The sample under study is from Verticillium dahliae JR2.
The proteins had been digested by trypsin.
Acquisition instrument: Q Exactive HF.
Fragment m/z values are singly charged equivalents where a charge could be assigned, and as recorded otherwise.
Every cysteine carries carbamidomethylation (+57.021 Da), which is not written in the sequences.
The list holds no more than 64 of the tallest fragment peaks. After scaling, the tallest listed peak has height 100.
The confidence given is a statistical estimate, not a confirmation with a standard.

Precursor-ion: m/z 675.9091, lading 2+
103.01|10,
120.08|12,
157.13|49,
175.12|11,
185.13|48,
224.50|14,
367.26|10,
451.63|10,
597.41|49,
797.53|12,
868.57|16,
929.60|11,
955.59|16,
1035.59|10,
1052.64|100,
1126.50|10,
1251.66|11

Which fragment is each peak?
y1 at 175.12; y5 at 597.41; y7 at 797.53; y8 at 868.57; y9 at 955.59; y10 at 1052.64; b2 at 185.13; a2 at 157.13

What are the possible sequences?
ALNPSATVPLLVR [high, 99%]